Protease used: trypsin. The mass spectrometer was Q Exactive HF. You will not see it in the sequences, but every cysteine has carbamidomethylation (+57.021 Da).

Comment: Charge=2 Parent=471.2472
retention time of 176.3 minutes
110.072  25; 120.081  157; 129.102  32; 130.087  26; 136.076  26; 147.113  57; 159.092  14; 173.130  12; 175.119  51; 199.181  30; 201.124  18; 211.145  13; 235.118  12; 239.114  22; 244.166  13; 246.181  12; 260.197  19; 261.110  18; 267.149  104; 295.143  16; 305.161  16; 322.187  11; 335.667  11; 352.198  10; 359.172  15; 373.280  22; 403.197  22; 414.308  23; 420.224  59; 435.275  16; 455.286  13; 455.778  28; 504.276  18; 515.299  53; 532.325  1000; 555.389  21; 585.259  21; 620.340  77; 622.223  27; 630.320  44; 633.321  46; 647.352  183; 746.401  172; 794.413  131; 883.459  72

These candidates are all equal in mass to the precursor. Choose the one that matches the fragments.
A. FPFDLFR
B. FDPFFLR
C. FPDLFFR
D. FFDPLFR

D: FFDPLFR. In terms of matched b and y ions, the counts are 4 for A, 3 for B, 3 for C and 7 for D.

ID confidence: 99%
Identified fragments:
  532.325 y4
  647.352 y5
  120.081 imm. F
  794.413 y6
  267.149 a2
  515.299 y4-NH3
  175.119 y1
  630.320 y5-NH3
  305.161 y2-NH3
  435.275 y3
  295.143 b2
  211.145 int PL
  322.187 y2
Another precursor seems to contribute: INLWHLEITDR (3+, m/z 470.59): y4 504.276, y5 633.321, y6 746.401, y7 883.459